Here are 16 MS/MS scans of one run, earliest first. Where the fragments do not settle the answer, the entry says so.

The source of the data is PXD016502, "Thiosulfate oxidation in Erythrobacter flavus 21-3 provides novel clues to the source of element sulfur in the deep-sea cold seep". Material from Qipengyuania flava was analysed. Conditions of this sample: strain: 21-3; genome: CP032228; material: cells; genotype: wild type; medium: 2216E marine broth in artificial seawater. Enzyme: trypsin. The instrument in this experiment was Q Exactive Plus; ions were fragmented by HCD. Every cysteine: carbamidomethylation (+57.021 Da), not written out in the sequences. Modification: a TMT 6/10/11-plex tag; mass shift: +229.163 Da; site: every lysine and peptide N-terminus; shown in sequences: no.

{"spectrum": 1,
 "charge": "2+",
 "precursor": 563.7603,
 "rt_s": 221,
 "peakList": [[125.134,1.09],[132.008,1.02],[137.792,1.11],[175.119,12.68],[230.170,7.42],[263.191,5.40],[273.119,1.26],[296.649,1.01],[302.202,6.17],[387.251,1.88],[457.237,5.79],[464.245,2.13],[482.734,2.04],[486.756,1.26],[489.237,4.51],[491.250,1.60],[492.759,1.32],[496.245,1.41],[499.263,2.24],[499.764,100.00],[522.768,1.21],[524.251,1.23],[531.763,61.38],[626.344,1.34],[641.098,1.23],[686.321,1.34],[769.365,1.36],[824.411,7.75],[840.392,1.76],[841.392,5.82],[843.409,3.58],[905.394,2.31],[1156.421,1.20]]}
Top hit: no reliable match

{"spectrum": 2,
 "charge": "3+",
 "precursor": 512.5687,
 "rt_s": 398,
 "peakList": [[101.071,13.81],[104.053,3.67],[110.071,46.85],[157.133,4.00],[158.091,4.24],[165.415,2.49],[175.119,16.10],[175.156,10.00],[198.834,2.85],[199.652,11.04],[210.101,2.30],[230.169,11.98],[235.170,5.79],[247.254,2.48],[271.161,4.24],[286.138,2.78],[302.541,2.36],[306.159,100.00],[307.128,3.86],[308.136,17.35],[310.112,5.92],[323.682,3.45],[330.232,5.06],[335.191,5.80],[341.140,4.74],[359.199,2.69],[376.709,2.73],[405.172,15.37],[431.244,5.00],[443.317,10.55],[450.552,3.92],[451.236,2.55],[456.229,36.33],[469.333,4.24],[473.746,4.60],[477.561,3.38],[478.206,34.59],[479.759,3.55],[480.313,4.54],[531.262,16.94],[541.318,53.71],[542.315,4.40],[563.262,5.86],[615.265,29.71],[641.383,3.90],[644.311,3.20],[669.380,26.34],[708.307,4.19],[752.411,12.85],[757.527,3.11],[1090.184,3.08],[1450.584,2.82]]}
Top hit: unknown

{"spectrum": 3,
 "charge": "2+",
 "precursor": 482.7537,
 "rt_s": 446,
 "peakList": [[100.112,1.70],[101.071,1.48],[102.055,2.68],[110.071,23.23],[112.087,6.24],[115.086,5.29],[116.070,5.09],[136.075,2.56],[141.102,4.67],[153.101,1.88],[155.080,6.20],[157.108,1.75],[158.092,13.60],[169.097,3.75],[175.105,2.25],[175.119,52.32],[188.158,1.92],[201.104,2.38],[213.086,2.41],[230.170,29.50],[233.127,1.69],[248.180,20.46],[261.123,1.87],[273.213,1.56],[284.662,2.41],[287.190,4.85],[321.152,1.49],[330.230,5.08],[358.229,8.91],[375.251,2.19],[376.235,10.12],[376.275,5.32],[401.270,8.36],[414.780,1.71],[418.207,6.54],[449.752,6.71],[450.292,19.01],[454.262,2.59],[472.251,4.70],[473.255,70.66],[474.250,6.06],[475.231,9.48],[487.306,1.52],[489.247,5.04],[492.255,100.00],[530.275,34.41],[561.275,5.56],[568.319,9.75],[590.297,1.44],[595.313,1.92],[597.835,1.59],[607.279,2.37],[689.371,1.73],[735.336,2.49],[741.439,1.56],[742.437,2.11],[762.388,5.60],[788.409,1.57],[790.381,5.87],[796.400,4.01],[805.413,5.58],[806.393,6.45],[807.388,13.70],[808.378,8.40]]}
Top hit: no reliable match

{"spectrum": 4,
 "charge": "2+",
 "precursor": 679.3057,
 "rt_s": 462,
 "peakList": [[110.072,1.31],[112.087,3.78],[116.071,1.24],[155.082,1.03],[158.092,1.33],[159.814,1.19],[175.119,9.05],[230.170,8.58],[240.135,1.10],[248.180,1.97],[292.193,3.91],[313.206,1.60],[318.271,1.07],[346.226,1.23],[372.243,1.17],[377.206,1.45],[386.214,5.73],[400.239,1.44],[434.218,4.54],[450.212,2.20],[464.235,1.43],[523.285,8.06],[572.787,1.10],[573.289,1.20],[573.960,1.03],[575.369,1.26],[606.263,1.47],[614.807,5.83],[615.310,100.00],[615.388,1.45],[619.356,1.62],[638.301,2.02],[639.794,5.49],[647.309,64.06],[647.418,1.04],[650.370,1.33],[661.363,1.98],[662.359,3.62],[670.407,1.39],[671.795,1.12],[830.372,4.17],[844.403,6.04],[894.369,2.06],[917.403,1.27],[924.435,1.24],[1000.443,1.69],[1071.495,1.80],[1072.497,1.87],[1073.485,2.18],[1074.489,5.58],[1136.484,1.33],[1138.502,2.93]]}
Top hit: no reliable match

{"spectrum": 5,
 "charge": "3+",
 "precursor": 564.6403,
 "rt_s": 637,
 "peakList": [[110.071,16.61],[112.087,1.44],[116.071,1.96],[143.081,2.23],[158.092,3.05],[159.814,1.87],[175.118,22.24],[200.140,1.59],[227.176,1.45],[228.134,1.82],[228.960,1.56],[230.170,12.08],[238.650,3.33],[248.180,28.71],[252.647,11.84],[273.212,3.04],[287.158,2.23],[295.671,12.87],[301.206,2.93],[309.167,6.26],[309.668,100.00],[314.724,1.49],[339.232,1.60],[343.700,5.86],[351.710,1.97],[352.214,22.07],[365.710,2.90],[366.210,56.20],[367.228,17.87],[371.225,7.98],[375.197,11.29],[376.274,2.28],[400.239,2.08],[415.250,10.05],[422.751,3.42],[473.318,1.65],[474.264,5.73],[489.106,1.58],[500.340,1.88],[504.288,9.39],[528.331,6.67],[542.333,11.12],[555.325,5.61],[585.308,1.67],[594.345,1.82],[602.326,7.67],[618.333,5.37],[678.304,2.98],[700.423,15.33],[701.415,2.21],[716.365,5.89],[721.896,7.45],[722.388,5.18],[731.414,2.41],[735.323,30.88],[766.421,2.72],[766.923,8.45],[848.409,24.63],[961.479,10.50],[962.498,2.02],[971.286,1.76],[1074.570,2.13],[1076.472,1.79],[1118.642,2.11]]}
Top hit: HHNLLIGDSTAER
Certainty: 0.99
Intensity explained: 59%
Bonds covered: 9 of 12
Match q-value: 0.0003
Fragment assignments: 110.071: H immonium, 112.087: R-NH3 immonium, 158.092: y_1-NH3, 175.118: y_1, 200.140: internal-NL-CO, 227.176: internal-LL, 228.134: internal-NL, 230.170: tag ion, 252.647: b_2^2+, 309.668: b_3^2+, 339.232: a_1, 366.210: b_4^2+, 367.228: b_1, 375.197: y_3, 422.751: b_5^2+, 504.288: b_2, 618.333: b_3, 678.304: y_6, 731.414: b_4, 735.323: y_7, 848.409: y_8, 1074.570: y_10

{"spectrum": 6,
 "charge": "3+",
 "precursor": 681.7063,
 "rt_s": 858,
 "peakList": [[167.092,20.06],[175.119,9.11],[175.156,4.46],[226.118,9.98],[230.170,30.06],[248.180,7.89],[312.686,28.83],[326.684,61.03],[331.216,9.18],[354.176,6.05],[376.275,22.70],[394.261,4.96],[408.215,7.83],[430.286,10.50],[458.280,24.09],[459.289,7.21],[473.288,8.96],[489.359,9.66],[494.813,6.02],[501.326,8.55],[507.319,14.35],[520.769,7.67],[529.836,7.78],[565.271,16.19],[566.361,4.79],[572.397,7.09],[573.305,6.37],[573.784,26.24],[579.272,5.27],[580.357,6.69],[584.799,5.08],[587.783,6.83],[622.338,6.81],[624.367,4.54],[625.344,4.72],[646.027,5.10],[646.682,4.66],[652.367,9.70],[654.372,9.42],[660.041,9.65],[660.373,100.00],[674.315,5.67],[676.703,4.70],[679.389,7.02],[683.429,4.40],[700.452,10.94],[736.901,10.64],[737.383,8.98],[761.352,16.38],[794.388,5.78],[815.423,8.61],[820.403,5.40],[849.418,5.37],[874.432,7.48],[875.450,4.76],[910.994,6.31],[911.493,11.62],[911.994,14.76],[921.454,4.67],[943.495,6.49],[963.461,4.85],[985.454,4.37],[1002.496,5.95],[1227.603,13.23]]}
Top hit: AKEGTLTM[Oxidation]DDMK
Certainty: 0.90
Intensity explained: 30%
Bonds covered: 8 of 11
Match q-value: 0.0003
Fragment assignments: 230.170: tag ion, 376.275: y_1, 394.261: b_3^2+, 473.288: b_5^2+, 507.319: y_2, 529.836: b_6^2+, 580.357: b_7^2+, 622.338: y_3, 660.373: p-CH4SO^3+, 737.383: y_4, 820.403: y_5-CH4SO, 921.454: y_6-CH4SO, 985.454: y_6

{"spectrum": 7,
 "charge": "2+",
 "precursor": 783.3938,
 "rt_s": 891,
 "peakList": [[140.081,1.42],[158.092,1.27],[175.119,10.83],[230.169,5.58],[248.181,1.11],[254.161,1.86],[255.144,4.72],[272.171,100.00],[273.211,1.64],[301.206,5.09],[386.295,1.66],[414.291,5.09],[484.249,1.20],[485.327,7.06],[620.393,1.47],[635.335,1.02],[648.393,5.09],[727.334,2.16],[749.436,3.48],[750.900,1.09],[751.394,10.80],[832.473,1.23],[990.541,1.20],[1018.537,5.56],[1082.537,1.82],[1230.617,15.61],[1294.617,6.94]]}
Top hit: ALAYTM[Oxidation]GEPDPR
Certainty: 0.99
Intensity explained: 96%
Bonds covered: 8 of 11
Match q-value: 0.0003
Fragment assignments: 158.092: y_1-NH3, 175.119: y_1, 230.169: tag ion, 254.161: y_2-H2O, 255.144: y_2-NH3, 272.171: y_2, 273.211: a_1, 301.206: b_1, 386.295: a_2, 414.291: b_2, 484.249: y_4, 485.327: b_3, 620.393: a_4, 648.393: b_4, 749.436: b_5, 751.394: p-CH4SO^2+, 832.473: b_6-CH4SO, 1018.537: b_8-CH4SO, 1082.537: b_8, 1230.617: b_10-CH4SO, 1294.617: b_10

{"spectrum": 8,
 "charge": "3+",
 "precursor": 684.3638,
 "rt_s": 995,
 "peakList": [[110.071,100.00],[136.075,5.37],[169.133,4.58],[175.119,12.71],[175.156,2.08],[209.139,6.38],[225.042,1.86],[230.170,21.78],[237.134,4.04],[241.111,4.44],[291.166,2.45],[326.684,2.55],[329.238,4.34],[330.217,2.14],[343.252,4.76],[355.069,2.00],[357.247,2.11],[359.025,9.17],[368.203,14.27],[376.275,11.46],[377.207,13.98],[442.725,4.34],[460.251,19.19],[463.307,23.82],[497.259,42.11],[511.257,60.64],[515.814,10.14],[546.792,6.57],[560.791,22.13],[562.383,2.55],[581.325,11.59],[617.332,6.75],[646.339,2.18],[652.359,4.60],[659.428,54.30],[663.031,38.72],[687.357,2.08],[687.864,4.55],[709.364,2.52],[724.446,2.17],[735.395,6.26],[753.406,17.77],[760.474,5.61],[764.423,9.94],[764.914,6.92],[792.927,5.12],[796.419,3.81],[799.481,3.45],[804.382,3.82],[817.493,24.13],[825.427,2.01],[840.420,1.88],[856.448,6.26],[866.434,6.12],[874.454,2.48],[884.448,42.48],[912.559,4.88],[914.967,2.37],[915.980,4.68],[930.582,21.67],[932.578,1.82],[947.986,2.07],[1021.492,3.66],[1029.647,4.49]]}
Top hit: IIERPM[Oxidation]YVTGADGVER
Certainty: 0.90
Intensity explained: 15%
Bonds covered: 5 of 15
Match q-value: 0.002
Fragment assignments: 136.075: Y immonium, 175.119: y_1, 230.170: tag ion, 343.252: b_1, 460.251: y_4, 663.031: p-CH4SO^3+, 724.446: b_4-NH3, 796.419: b_12^2+, 804.382: y_8, 874.454: b_14^2+
Apparently also in the isolation window: VHDATMHVLGTPVSK, charge 3, m/z 684.05; its peaks: 376.275: y_1, 463.307: y_2, 581.325: b_3, 652.359: b_4, 659.428: y_4, 753.406: b_5, 760.474: y_5, 817.493: y_6, 884.448: b_6, 930.582: y_7, 1029.647: y_8

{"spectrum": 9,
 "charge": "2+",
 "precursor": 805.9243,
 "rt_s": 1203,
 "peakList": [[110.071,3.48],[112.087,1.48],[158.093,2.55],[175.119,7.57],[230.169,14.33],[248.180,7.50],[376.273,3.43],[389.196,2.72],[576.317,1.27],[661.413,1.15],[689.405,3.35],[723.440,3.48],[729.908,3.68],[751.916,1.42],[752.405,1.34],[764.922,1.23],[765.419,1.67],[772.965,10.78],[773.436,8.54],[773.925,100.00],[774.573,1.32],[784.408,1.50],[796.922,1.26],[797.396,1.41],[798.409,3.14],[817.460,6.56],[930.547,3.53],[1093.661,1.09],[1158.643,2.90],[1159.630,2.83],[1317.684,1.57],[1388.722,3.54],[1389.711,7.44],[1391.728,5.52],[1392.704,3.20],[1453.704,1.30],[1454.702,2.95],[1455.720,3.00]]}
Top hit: GTTSLQIVEM[Oxidation]MR
Certainty: 0.45
Could also be: GTTSLQIVEMM[Oxidation]R - 0.45
Fragment assignments (first sequence): 112.087: R-NH3 immonium, 158.093: y_1-NH3, 175.119: y_1, 230.169: tag ion, 389.196: y_3-CH4SO, 576.317: b_4, 689.405: b_5, 773.925: p-CH4SO^2+, 796.922: p-H2O^2+, 817.460: b_6, 930.547: b_7, 1158.643: b_9

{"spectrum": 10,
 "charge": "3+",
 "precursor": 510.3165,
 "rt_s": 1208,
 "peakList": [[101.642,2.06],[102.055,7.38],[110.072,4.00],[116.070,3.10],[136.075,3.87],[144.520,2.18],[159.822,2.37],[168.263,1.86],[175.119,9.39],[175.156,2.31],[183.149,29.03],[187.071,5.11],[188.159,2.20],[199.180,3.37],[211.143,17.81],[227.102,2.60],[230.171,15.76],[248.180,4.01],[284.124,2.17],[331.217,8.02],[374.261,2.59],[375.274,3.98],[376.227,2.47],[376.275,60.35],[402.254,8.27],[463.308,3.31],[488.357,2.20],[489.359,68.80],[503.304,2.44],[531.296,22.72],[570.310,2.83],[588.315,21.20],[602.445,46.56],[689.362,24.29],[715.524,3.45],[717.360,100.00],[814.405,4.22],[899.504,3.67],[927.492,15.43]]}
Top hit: TAEGEPIIIK
Certainty: 0.99
Intensity explained: 90%
Bonds covered: 9 of 9
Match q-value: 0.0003
Fragment assignments: 102.055: E immonium, 183.149: internal-PI-CO, 187.071: internal-EG, 211.143: internal-PI, 227.102: internal-EP, 230.171: tag ion, 284.124: internal-GEP, 331.217: b_1, 374.261: a_2, 376.275: y_1, 402.254: b_2, 489.359: y_2, 503.304: a_3, 531.296: b_3, 570.310: b_4-H2O, 588.315: b_4, 602.445: y_3, 689.362: a_5, 715.524: y_4, 717.360: b_5, 814.405: b_6, 899.504: a_7, 927.492: b_7

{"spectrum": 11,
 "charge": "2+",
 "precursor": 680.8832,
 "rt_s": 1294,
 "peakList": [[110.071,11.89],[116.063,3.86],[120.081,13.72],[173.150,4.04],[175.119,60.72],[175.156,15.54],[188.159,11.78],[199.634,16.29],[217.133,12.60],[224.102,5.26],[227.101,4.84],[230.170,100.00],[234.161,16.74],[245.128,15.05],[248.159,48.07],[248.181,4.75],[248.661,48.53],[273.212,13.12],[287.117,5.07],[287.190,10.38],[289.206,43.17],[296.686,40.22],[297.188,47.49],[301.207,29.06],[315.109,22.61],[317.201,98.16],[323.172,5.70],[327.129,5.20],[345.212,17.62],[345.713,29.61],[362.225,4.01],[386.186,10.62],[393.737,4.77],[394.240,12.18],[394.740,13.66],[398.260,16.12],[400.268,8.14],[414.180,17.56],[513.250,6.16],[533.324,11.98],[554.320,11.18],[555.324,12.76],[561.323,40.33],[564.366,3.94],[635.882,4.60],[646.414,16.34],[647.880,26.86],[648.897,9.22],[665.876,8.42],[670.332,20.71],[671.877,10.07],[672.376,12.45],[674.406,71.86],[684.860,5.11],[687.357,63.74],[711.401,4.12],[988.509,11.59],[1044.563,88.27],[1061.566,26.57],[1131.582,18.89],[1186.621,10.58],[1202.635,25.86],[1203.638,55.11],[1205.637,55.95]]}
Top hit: SPFIPGCVVR
Certainty: 0.98
Intensity explained: 48%
Bonds covered: 5 of 9
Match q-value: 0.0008
Fragment assignments: 120.081: F immonium, 175.119: y_1, 230.170: tag ion, 289.206: a_1, 315.109: internal-PGC, 317.201: b_1, 414.180: internal-PGCV, 513.250: internal-PGCVV, 533.324: a_3, 561.323: b_3, 646.414: a_4, 670.332: y_6-NH3, 671.877: p-H2O^2+, 672.376: p-H2O^2+ isotope, 674.406: b_4, 687.357: y_6, 988.509: b_7, 1044.563: y_9

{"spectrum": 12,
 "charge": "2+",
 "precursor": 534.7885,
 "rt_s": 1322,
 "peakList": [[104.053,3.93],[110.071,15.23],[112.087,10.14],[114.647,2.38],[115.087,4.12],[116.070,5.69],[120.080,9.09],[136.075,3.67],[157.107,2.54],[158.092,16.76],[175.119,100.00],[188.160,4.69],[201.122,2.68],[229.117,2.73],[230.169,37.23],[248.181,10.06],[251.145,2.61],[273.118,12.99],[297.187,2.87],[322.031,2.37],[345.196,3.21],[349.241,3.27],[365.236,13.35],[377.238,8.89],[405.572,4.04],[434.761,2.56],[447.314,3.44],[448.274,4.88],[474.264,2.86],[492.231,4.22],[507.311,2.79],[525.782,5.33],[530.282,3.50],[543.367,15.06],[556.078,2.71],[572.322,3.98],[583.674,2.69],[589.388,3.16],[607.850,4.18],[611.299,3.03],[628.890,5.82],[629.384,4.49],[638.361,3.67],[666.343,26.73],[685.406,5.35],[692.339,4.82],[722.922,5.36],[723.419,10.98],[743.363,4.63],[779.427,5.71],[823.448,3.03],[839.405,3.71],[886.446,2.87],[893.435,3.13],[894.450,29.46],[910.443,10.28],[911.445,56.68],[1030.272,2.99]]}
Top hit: FASMLDR
Certainty: 0.45
Fragment assignments: 104.053: M immonium, 112.087: R-NH3 immonium, 120.080: F immonium, 157.107: y_1-H2O, 158.092: y_1-NH3, 175.119: y_1, 201.122: internal-LD-CO, 229.117: internal-LD, 230.169: tag ion, 273.118: y_2-NH3, 349.241: a_1, 377.238: b_1, 448.274: b_2, 507.311: a_3, 525.782: p-H2O^2+, 666.343: b_4, 692.339: y_6, 779.427: b_5, 894.450: b_6

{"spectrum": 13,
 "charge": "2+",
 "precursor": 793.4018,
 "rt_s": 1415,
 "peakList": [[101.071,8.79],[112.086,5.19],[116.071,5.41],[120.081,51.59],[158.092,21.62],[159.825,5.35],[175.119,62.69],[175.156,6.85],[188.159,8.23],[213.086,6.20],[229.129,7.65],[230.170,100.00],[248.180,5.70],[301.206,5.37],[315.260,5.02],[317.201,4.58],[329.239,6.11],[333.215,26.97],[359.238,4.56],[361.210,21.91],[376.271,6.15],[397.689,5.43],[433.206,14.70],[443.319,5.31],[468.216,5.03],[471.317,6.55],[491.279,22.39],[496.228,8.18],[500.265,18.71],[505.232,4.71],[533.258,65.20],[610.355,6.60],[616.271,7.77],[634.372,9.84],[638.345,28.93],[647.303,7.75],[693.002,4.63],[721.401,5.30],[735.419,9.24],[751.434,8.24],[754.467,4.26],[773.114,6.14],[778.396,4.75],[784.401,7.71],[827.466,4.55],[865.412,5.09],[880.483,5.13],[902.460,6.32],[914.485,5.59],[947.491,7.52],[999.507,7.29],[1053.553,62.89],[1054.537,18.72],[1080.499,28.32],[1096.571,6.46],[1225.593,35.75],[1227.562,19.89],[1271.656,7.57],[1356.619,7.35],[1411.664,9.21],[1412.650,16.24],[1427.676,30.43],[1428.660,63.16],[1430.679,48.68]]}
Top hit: MGDNFASGAFIAR
Certainty: 0.99
Intensity explained: 54%
Bonds covered: 8 of 12
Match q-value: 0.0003
Fragment assignments: 112.086: R-NH3 immonium, 120.081: F immonium, 158.092: y_1-NH3, 175.119: y_1, 229.129: y_2-NH3, 230.170: tag ion, 333.215: a_1, 359.238: y_3, 361.210: b_1, 533.258: b_3, 634.372: y_6, 647.303: b_4, 721.401: y_7, 784.401: p-H2O^2+, 865.412: b_6, 1053.553: y_10, 1080.499: b_9, 1225.593: y_12, 1227.562: b_10, 1411.664: b_12

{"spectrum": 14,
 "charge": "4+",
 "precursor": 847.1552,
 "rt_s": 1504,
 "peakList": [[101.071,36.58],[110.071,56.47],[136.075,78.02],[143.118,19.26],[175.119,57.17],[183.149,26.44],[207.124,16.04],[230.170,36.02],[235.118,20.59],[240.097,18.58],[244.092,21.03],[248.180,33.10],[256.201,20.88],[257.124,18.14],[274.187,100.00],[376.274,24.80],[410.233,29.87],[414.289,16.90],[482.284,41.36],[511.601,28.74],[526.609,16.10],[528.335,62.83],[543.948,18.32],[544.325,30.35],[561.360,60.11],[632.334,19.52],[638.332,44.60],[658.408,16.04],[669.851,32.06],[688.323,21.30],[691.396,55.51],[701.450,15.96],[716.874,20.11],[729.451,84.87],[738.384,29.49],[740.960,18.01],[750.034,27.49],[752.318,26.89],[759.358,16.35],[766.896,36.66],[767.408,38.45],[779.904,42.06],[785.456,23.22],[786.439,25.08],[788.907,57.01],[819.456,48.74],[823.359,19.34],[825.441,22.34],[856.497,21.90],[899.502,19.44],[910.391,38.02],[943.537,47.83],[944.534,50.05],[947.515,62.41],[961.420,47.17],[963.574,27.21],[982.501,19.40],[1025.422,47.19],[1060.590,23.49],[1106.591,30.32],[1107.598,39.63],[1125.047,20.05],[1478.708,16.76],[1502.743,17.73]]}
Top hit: ALFPAPHPYDHTPIGSMADLDSASM[Oxidation]EDVR
Certainty: 0.99
Intensity explained: 46%
Bonds covered: 15 of 28
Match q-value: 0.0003
Fragment assignments: 110.071: H immonium, 136.075: Y immonium, 175.119: y_1, 230.170: tag ion, 274.187: y_2, 414.289: b_2, 482.284: b_7^2+, 561.360: b_3, 658.408: b_4, 669.851: b_10^2+, 688.323: y_6-CH4SO, 701.450: a_5, 729.451: b_5, 738.384: b_11^2+, 750.034: b_19^3+, 752.318: y_6, 759.358: y_7-CH4SO, 779.904: b_12-H2O^2+, 788.907: b_12^2+, 823.359: y_7, 910.391: y_8, 961.420: y_9-CH4SO, 963.574: b_7, 1025.422: y_9
Apparently also in the isolation window: INAYQQIDQQYSAQIQQIR, charge 3, m/z 846.45; its peaks: 528.335: b_3, 691.396: b_4, 785.456: y_6, 819.456: b_5, 856.497: y_7, 947.515: b_6, 1060.590: b_7, 1106.591: y_9

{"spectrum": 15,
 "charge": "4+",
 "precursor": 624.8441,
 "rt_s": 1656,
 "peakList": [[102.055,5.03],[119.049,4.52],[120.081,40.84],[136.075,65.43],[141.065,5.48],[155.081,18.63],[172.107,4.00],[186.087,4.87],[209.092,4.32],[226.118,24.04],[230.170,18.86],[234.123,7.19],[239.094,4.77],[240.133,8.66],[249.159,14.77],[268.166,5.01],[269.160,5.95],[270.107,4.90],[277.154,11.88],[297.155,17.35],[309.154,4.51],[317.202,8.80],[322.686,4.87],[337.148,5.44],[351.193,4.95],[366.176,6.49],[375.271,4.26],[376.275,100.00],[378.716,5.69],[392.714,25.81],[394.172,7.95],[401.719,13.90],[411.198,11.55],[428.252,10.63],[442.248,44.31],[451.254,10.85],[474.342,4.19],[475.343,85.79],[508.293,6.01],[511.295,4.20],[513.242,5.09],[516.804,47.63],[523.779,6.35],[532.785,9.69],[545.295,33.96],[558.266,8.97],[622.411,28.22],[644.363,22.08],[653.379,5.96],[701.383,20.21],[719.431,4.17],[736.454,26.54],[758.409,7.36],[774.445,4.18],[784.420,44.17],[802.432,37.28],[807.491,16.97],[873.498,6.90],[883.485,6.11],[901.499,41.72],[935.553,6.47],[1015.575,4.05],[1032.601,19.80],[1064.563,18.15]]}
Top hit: SPMVGTVYLASEPGAANFVK
Certainty: 0.99
Intensity explained: 76%
Bonds covered: 14 of 19
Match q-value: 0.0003
Fragment assignments: 102.055: E immonium, 120.081: F immonium, 136.075: Y immonium, 155.081: internal-PG, 186.087: internal-AN, 226.118: internal-PGA, 230.170: tag ion, 249.159: internal-YL-CO, 277.154: internal-YL, 297.155: internal-PGAA, 317.202: b_1, 376.275: y_1, 411.198: internal-PGAAN, 475.343: y_2, 508.293: y_8-NH3^2+, 516.804: y_8^2+, 545.295: b_3, 558.266: internal-PGAANF, 622.411: y_3, 644.363: b_4, 701.383: b_5, 719.431: y_4-NH3, 736.454: y_4, 784.420: b_6-H2O, 802.432: b_6, 807.491: y_5, 883.485: b_7-H2O, 901.499: b_7, 935.553: y_7, 1015.575: y_8-NH3, 1032.601: y_8, 1064.563: b_8

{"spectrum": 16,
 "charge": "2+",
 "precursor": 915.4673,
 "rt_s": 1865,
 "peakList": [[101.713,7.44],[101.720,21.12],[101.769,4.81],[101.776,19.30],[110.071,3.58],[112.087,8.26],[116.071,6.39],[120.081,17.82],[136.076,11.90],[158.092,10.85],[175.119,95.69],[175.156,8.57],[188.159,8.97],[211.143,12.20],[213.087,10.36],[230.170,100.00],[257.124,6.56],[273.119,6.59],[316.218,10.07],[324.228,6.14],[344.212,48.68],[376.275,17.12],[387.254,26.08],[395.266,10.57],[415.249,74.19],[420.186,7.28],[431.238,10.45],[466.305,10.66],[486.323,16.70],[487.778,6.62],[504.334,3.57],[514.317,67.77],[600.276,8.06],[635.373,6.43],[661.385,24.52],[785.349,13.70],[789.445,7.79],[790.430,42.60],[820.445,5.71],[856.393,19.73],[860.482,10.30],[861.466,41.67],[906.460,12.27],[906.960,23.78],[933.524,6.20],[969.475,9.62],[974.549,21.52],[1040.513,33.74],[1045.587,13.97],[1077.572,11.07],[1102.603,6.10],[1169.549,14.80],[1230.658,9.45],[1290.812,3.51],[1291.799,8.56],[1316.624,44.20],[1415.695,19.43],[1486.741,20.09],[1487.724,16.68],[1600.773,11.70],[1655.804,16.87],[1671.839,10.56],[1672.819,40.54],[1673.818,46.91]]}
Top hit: NAVFEALAGQYFDR
Certainty: 0.99
Intensity explained: 71%
Bonds covered: 11 of 13
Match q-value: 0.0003
Fragment assignments: 112.087: R-NH3 immonium, 120.081: F immonium, 136.076: Y immonium, 158.092: y_1-NH3, 175.119: y_1, 230.170: tag ion, 257.124: internal-AGQ, 273.119: y_2-NH3, 316.218: a_1, 344.212: b_1, 387.254: a_2, 415.249: b_2, 420.186: y_3-NH3, 486.323: a_3, 514.317: b_3, 600.276: y_4, 661.385: b_4, 785.349: y_6, 790.430: b_5, 856.393: y_7, 861.466: b_6, 906.460: p-H2O^2+, 906.960: p-NH3^2+, 969.475: y_8, 974.549: b_7, 1040.513: y_9, 1045.587: b_8, 1102.603: b_9, 1169.549: y_10, 1230.658: b_10, 1316.624: y_11, 1415.695: y_12, 1486.741: y_13